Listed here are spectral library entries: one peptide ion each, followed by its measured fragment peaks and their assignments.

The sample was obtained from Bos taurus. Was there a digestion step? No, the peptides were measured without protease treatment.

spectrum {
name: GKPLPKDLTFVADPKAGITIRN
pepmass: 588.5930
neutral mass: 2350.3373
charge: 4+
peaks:
	{2166.222, 100} y20
	{1956.086, 71} y18
	{969.583, 63} y9
	{129.102, 22}
	{1197.648, 12}
	{1382.764, 12} b13
	{744.434, 11} y7
	{186.123, 11} b2
	{987.511, 9}
	{1254.714, 9} y12
	{1763.943, 9}
	{1155.641, 8} y11
	{2069.167, 7} y19
	{1401.781, 7} y13
	{1730.942, 6} y16
	{2351.347, 5} precursor
	{183.149, 5} int PL-CO
	{226.154, 5} int KP
	{2149.204, 5} y20-NH3
	{1502.830, 4} y14
	{673.397, 4} y6
	{1097.633, 4} b10
	{211.144, 3} int PL
	{872.538, 3}
	{723.414, 3}
	{1615.908, 3} y15
	{702.386, 3}
	{912.516, 3}
	{1177.660, 2}
	{952.554, 2} y9-NH3
	{1938.069, 2} y18-H2O
	{950.564, 2} b9
	{801.449, 2}
	{503.292, 2} y4
	{2240.067, 2}
	{396.260, 2} b4
	{1859.035, 2} y17
	{120.081, 2} imm(F)
	{169.097, 2} b2-NH3
	{1084.607, 2} y10
	{2248.139, 1}
	{765.450, 1} y21 3+
	{598.855, 1} b11 2+
	{555.312, 1} int PKDLT
	{970.598, 1}
}
Assignment confidence: 0.99

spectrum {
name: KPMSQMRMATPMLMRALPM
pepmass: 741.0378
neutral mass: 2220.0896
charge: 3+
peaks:
	{2221.087, 100} precursor
	{2092.993, 88} y18
	{2204.069, 32}
	{1995.942, 21} y17
	{1864.904, 12} y16
	{1059.547, 8} y9
	{1974.989, 7} b17
	{1846.890, 6} y16-H2O
	{1162.549, 4} b10
	{247.110, 4} y2
	{129.102, 3}
	{735.031, 3} precursor-H2O 3+
	{2186.049, 3}
	{1946.991, 2} a17
	{2075.975, 2} y18-NH3
	{1957.962, 2} b17-NH3
	{2177.070, 2}
	{1777.872, 2} y15
	{2048.960, 2}
	{1818.889, 1}
	{831.455, 1} y7
	{1048.001, 1}
	{962.494, 1} y8
	{1872.000, 1}
	{1061.489, 1}
}
Assignment confidence: 0.99

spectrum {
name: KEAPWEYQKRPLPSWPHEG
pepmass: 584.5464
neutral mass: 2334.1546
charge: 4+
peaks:
	{2335.155, 100} precursor
	{2318.128, 68}
	{1986.162, 25}
	{2006.977, 19} y16
	{1594.809, 15} y13
	{1549.735, 13}
	{2078.016, 12} y17
	{1734.972, 10}
	{129.102, 9}
	{2207.062, 8} y18
	{2301.132, 6}
	{2260.119, 6} b18
	{1995.941, 5}
	{203.102, 5}
	{1303.681, 4} y11
	{2316.178, 4}
	{1723.852, 4} y14
	{2188.069, 4}
	{1986.142, 4}
	{655.941, 4}
	{809.355, 4} y7
	{716.882, 3} y12 2+ isotope
	{136.076, 3} imm(Y)
	{656.141, 3}
	{2191.155, 3}
	{656.345, 3}
	{439.193, 3} y4
	{716.378, 2} y12 2+
	{1985.147, 2}
	{1896.971, 2} b15
	{187.071, 2} y2-H2O
	{741.341, 2}
	{159.091, 2} imm(W)
	{655.742, 2}
	{177.102, 2}
	{645.206, 2}
	{1066.543, 2}
	{289.211, 2}
	{578.668, 2}
	{102.055, 2} imm(E)
	{120.081, 2}
	{850.387, 1}
	{110.071, 1} imm(H)
	{777.415, 1}
	{476.734, 1}
	{259.121, 1}
	{104.053, 1}
	{240.133, 1} b2-H2O
	{494.600, 1}
	{526.776, 1}
}
Assignment confidence: 0.99

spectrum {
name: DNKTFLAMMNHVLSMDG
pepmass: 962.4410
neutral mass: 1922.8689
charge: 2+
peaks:
	{1923.867, 100} precursor
	{1402.657, 54} b12
	{1566.694, 41} y14
	{1303.586, 37} b11
	{129.101, 33}
	{1134.466, 28} y10
	{1905.858, 27}
	{1515.720, 25} b13
	{1205.496, 25} y11
	{1318.588, 24} y12
	{1584.749, 20} b14-H2O
	{801.887, 16} b14 2+
	{1465.651, 14} y13
	{459.218, 13} b4
	{1770.781, 13}
	{1440.676, 12}
	{924.924, 12} b16 2+
	{588.275, 11} b5-H2O
	{358.170, 11} b3
	{845.624, 11}
	{1130.480, 10}
	{1380.314, 10}
	{1003.420, 10} y9
	{1205.019, 10}
	{441.207, 9} b4-H2O
	{110.071, 9} imm(H)
	{322.105, 9} y3
	{1600.500, 9}
	{397.181, 9}
	{1057.525, 9}
	{878.478, 8}
	{120.080, 8} imm(F)
	{1158.583, 8}
	{1278.224, 8}
	{1166.527, 8} b10
	{688.334, 8}
	{341.142, 7} b3-NH3
	{1020.839, 7}
	{848.396, 7}
	{1030.629, 7}
	{872.390, 7} y8
	{638.302, 7}
	{1020.492, 7}
	{613.257, 6}
	{942.648, 6}
	{784.367, 6}
	{850.103, 6}
	{851.623, 6}
	{691.378, 6}
	{594.784, 6}
	{323.133, 6}
	{219.078, 6} int SM
	{643.787, 6} b11-NH3 2+
	{522.220, 6} y5
	{136.075, 6}
	{409.136, 5} y4
	{230.076, 5} b2
	{433.241, 5} int TFLA
	{380.159, 4}
	{204.085, 4}
	{168.064, 4}
	{234.539, 4}
	{140.118, 4}
	{168.866, 4}
	{180.342, 3}
	{185.188, 3}
	{177.718, 3}
	{202.248, 3}
	{161.185, 3}
	{161.845, 3}
	{108.524, 3}
	{123.614, 3}
	{101.070, 2}
	{107.662, 2}
	{102.360, 2}
	{104.099, 2}
	{103.819, 2}
	{758.872, 2}
}
Assignment confidence: 0.99

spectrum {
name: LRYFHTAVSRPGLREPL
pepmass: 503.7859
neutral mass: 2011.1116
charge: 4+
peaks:
	{1994.103, 100}
	{2012.110, 48} precursor
	{1295.741, 21} y12
	{1194.693, 16} y11
	{689.384, 10} a5
	{1123.656, 7} y10
	{1881.017, 7} b16
	{717.382, 6} b5
	{580.323, 4} b4
	{1899.029, 3} y16
	{1748.930, 3}
	{1977.078, 3}
	{1968.090, 2}
	{781.456, 2} y7
	{818.429, 2} b6
	{1766.943, 2} b15-NH3
	{1414.792, 2} y13-H2O
	{110.071, 2} imm(H)
	{1024.585, 2} y9
	{552.329, 2} a4
	{1277.731, 1} y12-H2O
	{1432.797, 1} y13
	{772.423, 1}
	{1213.655, 1} b10-H2O
	{800.418, 1} b6-H2O
	{1182.656, 1}
}
Assignment confidence: 0.99

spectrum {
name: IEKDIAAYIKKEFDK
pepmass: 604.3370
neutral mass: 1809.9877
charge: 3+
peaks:
	{1810.990, 100} precursor
	{1568.863, 43} y13
	{1697.907, 21} y14
	{1440.761, 13} y12
	{1553.752, 12}
	{1679.899, 10} y14-H2O
	{1464.727, 9}
	{1423.711, 7}
	{1365.660, 7}
	{1732.965, 5}
	{1792.985, 5}
	{129.102, 5} y1-H2O
	{215.139, 4} a2
	{1436.733, 4}
	{1351.642, 4}
	{1253.605, 4}
	{1550.854, 4} y13-H2O
	{1212.658, 4} y10
	{1325.741, 4} y11
	{243.133, 3} b2
	{794.438, 3} y6
	{1664.891, 3} b14
	{1551.836, 3} y13-NH3
	{1683.900, 3}
	{599.308, 3}
	{1124.564, 2}
	{1421.763, 2}
	{235.092, 2}
	{1774.977, 2}
	{666.344, 2} y5
	{907.524, 2} y7
	{1070.592, 2} y8
	{240.097, 2}
	{768.375, 2}
	{904.472, 1} b8
	{1141.618, 1} y9
	{761.909, 1}
	{776.869, 1}
	{741.414, 1} b7
	{1577.810, 1}
	{136.075, 1} imm(Y)
	{626.796, 1}
	{1707.885, 1}
	{1565.769, 1}
	{147.112, 1} y1
}
Assignment confidence: 0.99